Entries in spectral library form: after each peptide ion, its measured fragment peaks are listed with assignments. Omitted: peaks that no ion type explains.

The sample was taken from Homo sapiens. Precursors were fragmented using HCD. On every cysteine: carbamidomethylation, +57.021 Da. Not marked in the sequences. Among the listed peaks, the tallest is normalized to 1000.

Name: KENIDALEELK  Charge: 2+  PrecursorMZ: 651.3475
* 129.10|1000 "y1-H2O+"
* 130.09|236 "y1-NH3+"
* 147.11|273 "y1+"
* 229.12|120 "internal ID"
* 240.13|214 "b2-H2O+"
* 241.08|70 "internal EE-H2O"
* 244.09|448 "internal EN"
* 258.14|136 "b2+"
* 259.09|70 "internal EE"
* 260.20|472 "y2+"
* 355.16|112 "b3-NH3+"
* 371.23|263 "y3-H2O+"
* 372.17|121 "internal LEE"
* 389.24|110 "y3+"
* 414.20|74 "internal NIDA"
* 485.27|111 "b4+"
* 518.28|168 "y4+"
* 671.33|179 "b6+"
* 702.40|280 "y6+"
* 767.40|110 "b7-NH3+"
* 784.42|168 "b7+"
* 817.43|374 "y7+"
* 1044.55|339 "y9+"
* 1155.57|115 "b10+"
* 1173.60|272 "y10+"
Confidence: near certain

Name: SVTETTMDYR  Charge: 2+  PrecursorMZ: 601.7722
* 136.08|30 "imm(Y)"
* 159.11|1000 "a2+"
* 175.12|115 "y1+"
* 185.09|37 "internal TT-H2O"
* 187.11|383 "b2+"
* 203.10|219 "internal TT"
* 213.09|47 "internal TE-H2O"
* 231.10|229 "internal TE"
* 270.15|53 "b3-H2O+"
* 288.16|98 "b3+"
* 314.14|35 "internal TET-H2O"
* 332.15|39 "internal TET"
* 338.18|826 "y2+"
* 399.19|57 "b4-H2O+"
* 453.21|30 "y3+"
* 499.72|95 "y8-H2O++"
* 584.25|142 "y4+"
* 685.30|318 "y5+"
* 786.35|896 "y6+"
* 897.38|44 "y7-H2O+"
* 915.39|321 "y7+"
* 998.44|34 "y8-H2O+"
* 1016.43|885 "y8+"
Confidence: near certain

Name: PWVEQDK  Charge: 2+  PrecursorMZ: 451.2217
* 129.10|416 "y1-H2O+"
* 130.09|172 "y1-NH3+"
* 147.11|180 "y1+"
* 159.09|199 "imm(W)"
* 201.12|58 "internal VE-CO"
* 229.12|101 "internal VE"
* 244.09|169 "internal QD"
* 256.14|750 "a2+"
* 258.16|135 "internal WV-CO"
* 262.14|291 "y2+"
* 284.14|866 "b2+"
* 286.15|58 "internal WV"
* 355.12|62 "internal EQD-H2O"
* 372.18|172 "y3-H2O+"
* 373.13|48 "internal EQD"
* 373.17|303 "y3-NH3+"
* 383.21|69 "b3+"
* 390.20|233 "y3+"
* 415.20|59 "internal WVE"
* 472.20|56 "internal VEQD"
* 501.23|371 "y4-H2O+"
* 519.24|436 "y4+"
* 618.31|1000 "y5+"
* 804.39|533 "y6+"
Confidence: near certain

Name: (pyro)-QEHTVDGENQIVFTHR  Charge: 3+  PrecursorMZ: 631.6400
* 175.12|293 "y1+"
* 243.11|79 "internal NQ"
* 312.18|40 "y2+"
* 350.14|40 "a3+"
* 378.14|101 "b3+"
* 413.22|148 "y3+"
* 441.75|32 "y7-H2O++"
* 461.18|33 "b4-H2O+"
* 479.19|130 "b4+"
* 488.20|37 "b9-H2O++"
* 488.69|34 "b9-NH3++"
* 560.30|493 "y4+"
* 561.23|124 "b10++"
* 578.26|216 "b5+"
* 608.77|46 "b11-H2O++"
* 609.26|46 "b11-NH3++"
* 642.34|37 "y5-NH3+"
* 659.36|1000 "y5+"
* 693.28|232 "b6+"
* 750.30|148 "b7+"
* 772.45|313 "y6+"
* 851.35|31 "a8+"
* 861.34|33 "b8-H2O+"
* 879.34|257 "b8+"
* 900.51|39 "y7+"
* 993.38|176 "b9+"
* 1121.45|255 "b10+"
Confidence: very likely